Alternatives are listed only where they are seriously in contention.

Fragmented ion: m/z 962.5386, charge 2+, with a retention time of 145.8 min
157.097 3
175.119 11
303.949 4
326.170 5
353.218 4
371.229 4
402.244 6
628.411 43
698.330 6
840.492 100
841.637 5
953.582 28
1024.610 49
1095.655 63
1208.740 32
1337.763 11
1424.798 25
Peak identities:
175.12: y1 +R
402.24: y3 +NL
628.41: y5 +LI
840.49: y7 +PD
953.58: y8 +I
1024.61: y9 +A
1095.66: y10 +A
1208.74: y11 +I
1337.76: y12 +E
1424.80: y13 +S
157.10: b2 +GV
371.23: b4 +LT
353.22: b4-H2O
698.33: b7-H2O
326.17: internal IPD
Shortlist:
1. GVLTESEIAAIPDLINLR, probability 99%
Molecular formula: C85H146N22O28 | Monoisotopic mass: 1923.0677 Da | Mass error: -2.6 ppm | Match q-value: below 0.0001 | Species: Chlamydomonas reinhardtii | Measured neutral mass: 1923.063 Da | Order not fixed by the main ion series: G1-V2, L3-T4, P12-D13, N16-L17

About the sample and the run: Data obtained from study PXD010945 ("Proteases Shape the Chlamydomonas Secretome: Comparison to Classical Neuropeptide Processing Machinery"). The sample material stems from Chlamydomonas reinhardtii. Sample conditions: material: soluble secretome of mating gametes; extract: SDS-PAGE gel slice, tryptic digest. enzyme=trypsin. Spectrometer: Orbitrap Fusion.